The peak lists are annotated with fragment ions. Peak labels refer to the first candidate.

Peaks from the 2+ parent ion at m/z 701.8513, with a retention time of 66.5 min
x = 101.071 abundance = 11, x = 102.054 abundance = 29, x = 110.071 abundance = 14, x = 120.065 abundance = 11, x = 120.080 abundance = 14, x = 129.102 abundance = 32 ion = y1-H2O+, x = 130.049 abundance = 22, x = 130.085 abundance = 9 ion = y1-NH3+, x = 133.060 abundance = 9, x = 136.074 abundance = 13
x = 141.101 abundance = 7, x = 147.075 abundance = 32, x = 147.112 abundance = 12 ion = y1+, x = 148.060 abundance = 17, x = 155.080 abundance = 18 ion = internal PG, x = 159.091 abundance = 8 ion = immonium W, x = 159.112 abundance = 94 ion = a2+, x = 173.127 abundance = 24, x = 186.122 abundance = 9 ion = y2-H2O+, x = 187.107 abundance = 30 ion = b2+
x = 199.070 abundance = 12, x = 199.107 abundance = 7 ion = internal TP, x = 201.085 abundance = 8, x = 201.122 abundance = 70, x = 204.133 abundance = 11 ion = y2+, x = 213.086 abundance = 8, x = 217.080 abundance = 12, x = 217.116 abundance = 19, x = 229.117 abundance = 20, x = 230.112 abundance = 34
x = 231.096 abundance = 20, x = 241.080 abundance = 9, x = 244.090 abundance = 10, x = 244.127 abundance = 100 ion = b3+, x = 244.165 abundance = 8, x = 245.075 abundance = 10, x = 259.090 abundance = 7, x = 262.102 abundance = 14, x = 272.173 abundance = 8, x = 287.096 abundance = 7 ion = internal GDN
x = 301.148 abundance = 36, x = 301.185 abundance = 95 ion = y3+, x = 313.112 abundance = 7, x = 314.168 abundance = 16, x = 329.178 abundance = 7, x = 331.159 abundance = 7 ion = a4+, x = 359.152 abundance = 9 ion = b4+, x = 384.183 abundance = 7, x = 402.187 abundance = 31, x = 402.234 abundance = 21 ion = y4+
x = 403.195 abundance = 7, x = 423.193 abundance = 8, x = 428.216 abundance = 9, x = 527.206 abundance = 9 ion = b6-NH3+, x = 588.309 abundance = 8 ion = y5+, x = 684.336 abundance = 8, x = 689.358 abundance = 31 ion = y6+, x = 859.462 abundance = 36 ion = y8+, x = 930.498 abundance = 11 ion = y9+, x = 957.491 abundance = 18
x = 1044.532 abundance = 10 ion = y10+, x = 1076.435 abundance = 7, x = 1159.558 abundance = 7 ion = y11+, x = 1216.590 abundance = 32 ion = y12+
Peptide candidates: {"SVGDNAGITWTPGK": "99%"}
Modified residues: none
Calculated monoisotopic mass: 1401.6888 Da
Explained intensity: 49%
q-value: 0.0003
Source protein: HIT family protein (GXM18_12455, A0ABX6J881)
Residues: 106-119
Species: Blautia producta

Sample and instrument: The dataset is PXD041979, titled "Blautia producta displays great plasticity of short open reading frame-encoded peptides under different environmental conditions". Source species: Blautia producta ATCC 27340 = DSM 2950. Sample conditions: strain: DSM 2950; genome: CP039126; material: cells; time: exponential phase; medium: YCFA; extract: low-molecular-weight fraction, basic depletion (ACN/TEAB). Enzymatic digestion was performed using trypsin. Precursor fragmentation: HCD.